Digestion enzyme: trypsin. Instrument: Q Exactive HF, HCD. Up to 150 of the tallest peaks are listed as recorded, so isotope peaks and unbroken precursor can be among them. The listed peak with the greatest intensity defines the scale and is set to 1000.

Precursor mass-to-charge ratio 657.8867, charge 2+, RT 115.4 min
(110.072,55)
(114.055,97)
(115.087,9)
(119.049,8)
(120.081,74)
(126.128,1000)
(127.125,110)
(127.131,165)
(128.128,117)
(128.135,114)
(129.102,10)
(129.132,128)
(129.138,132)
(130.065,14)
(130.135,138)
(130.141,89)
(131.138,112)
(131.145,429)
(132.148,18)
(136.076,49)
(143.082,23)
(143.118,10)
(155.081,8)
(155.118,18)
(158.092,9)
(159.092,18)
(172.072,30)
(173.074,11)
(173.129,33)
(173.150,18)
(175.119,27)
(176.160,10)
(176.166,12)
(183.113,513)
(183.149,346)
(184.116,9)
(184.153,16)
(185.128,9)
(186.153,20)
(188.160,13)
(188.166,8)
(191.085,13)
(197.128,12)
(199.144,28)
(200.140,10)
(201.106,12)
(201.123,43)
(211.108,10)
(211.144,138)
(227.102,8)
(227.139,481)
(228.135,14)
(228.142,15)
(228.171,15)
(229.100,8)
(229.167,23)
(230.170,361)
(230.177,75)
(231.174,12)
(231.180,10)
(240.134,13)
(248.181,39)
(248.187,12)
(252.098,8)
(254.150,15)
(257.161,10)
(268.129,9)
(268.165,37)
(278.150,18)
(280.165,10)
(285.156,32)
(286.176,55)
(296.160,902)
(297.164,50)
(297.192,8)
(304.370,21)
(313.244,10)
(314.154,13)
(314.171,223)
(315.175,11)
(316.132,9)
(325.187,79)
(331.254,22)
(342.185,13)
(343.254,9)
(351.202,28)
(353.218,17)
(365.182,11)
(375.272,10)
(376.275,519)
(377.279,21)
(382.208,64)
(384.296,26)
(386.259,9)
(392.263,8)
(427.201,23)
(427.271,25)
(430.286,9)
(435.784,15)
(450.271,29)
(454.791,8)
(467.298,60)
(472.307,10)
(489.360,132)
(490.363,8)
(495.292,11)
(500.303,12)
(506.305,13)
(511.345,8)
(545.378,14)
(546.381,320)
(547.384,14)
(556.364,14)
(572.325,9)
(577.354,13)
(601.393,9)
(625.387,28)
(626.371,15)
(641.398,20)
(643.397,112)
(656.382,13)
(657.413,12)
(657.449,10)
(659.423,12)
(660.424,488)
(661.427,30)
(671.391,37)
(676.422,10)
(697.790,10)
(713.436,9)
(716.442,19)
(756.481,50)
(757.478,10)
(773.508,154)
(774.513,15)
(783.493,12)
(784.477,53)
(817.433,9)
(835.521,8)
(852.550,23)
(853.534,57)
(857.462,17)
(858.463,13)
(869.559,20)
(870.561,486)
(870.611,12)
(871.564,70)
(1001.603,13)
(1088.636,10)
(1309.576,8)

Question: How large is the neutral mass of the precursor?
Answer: In daltons, 1313.759, from (m/z − 1.00728) × 2.

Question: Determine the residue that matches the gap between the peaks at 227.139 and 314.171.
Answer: A residue mass of 87.032, that of serine (S), matches the observed gap of 87.032.

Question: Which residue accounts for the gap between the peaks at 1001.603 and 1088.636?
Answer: A gap of 87.033 fits serine (S), residue mass 87.032.

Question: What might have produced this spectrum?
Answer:
#1 [+42.0106]-ALSMPLNGLK[+229.1629] (0.99)

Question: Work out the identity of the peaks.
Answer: [(376.275, "y1"), (489.360, "y2"), (546.381, "y3"), (660.424, "y4"), (773.508, "y5"), (870.561, "y6"), (435.784, "y6++"), (1001.603, "y7"), (1088.636, "y8"), (114.055, "b1"), (227.139, "b2"), (314.171, "b3"), (643.397, "y4-NH3"), (756.481, "y5-NH3"), (853.534, "y6-NH3"), (427.271, "y6-NH3++"), (296.160, "b3-H2O"), (427.201, "b4-H2O"), (199.144, "a2"), (286.176, "a3"), (172.072, "internal-NG"), (173.129, "internal-LS-CO"), (183.113, "internal-LS-H2O"), (183.149, "internal-PL-CO"), (200.140, "internal-LN-CO"), (201.106, "internal-MP-CO"), (201.123, "internal-LS"), (211.144, "internal-PL"), (228.135, "internal-LN"), (229.100, "internal-MP"), (285.156, "internal-LNG"), (316.132, "internal-SMP"), (325.187, "internal-PLN"), (342.185, "internal-MPL"), (382.208, "internal-PLNG"), (495.292, "internal-PLNGL"), (230.170, "tag ion"), (126.128, "reporter ion"), (127.125, "reporter ion"), (127.131, "reporter ion"), (128.128, "reporter ion"), (128.135, "reporter ion"), (129.132, "reporter ion"), (129.138, "reporter ion"), (130.135, "reporter ion"), (130.141, "reporter ion"), (131.138, "reporter ion"), (131.145, "reporter ion"), (132.148, "reporter ion isotope"), (184.116, "internal-LS-H2O isotope"), (184.153, "internal-PL-CO isotope"), (228.142, "b2 isotope"), (231.174, "tag ion isotope"), (297.164, "b3-H2O isotope"), (315.175, "b3 isotope"), (377.279, "y1 isotope"), (490.363, "y2 isotope"), (547.384, "y3 isotope"), (661.427, "y4 isotope"), (757.478, "y5-NH3 isotope"), (774.513, "y5 isotope"), (871.564, "y6 isotope")]

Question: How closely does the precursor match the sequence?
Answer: Calculated m/z: 657.8863; error: +0.6 ppm.

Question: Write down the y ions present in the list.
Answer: y1, y2, y3, y4, y5, y6, y7 and y8.

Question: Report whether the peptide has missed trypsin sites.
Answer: No, none.